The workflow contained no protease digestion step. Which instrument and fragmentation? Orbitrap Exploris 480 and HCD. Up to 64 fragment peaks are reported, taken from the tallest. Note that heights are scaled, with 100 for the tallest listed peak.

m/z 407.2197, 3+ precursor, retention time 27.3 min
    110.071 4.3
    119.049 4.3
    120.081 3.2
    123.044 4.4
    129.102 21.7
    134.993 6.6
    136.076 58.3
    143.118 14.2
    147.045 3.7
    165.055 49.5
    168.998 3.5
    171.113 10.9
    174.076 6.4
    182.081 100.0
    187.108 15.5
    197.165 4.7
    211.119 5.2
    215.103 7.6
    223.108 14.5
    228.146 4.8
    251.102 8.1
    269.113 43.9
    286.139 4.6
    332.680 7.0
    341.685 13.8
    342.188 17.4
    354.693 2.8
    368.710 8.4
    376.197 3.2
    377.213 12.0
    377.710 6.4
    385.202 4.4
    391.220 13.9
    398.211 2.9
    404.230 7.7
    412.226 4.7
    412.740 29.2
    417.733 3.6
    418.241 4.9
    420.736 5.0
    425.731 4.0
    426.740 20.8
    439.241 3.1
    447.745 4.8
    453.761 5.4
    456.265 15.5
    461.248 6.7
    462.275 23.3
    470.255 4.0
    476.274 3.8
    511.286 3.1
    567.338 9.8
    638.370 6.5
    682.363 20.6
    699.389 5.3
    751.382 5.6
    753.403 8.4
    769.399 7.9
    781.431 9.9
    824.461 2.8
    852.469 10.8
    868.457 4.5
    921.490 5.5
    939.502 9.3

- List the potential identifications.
  #1 ARNPKDVAVSY - very high, 99%

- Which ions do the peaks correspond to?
  136.076 is imm(Y); 143.118 is internal VA-CO; 171.113 is internal VA; 182.081 is y1; 187.108 is internal VS; 211.119 is b2-NH3; 215.103 is internal DV; 228.146 is b2; 251.102 is y2-H2O; 269.113 is y2; 286.139 is internal DVA; 332.680 is b6-H2O²⁺; 341.685 is b6²⁺; 342.188 is b3; 391.220 is b7²⁺; 417.733 is b8-H2O²⁺; 426.740 is b8²⁺; 439.241 is b4; 476.274 is b9²⁺; 511.286 is internal PKDVA; 567.338 is b5; 682.363 is b6; 781.431 is b7; 852.469 is b8

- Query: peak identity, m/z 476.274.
  Ion b9²⁺ is the peak at m/z 476.274: the first 9 residues (ARNPKDVAV), charge 2+.